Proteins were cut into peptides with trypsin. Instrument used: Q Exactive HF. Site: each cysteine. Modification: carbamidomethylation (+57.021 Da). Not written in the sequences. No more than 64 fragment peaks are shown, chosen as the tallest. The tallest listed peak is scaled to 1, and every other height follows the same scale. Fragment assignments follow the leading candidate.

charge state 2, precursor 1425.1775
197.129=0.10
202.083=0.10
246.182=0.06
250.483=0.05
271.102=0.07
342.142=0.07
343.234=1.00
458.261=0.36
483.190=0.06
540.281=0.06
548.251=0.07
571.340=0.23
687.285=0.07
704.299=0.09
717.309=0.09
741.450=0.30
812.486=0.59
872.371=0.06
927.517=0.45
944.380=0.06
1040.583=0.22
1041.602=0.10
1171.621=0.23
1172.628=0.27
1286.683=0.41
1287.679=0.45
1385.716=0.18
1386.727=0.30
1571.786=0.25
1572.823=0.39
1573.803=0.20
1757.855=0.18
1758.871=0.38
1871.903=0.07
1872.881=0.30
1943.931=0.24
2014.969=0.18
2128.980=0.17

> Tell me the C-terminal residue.
Lysine (K).

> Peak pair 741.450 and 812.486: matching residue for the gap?
That is a gap of 71.036, so it matches alanine (A) (residue mass 71.037).

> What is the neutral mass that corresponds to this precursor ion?
Evaluating 2 × (m/z − 1.00728) gives 2848.340 Da.

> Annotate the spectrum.
246.182 = y2 +VK; 343.234 = y3 +P; 458.261 = y4 +D; 571.340 = y5 +I; 741.450 = y7 +GI; 812.486 = y8 +A; 927.517 = y9 +D; 1040.583 = y10 +I; 1171.621 = y11 +M; 1286.683 = y12 +D; 1385.716 = y13 +V; 1571.786 = y14 +W; 1757.855 = y16 +GE; 1871.903 = y17 +N; 202.083 = b2 +NS; 271.102 = b3-H2O; 342.142 = b4-H2O; 704.299 = b8-H2O; 197.129 = PV internal; 1172.628 = y11 isotope; 1287.679 = y12 isotope; 1386.727 = y13 isotope

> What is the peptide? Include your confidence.
NSSAGTGFNAANGEWVDMIDAGIIDPVK - near certain, 99%

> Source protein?
Chaperonin GroEL (groEL, Q8CWW6), residues 468 to 495.

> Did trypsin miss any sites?
Count: 0.

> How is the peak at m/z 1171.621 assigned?
Peak at m/z 1171.621, assigned y11: the last 11 residues (MIDAGIIDPVK), charge 1+.

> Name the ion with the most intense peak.
m/z 343.234 is due to y3, that is, the last 3 residues (PVK), charge 1+.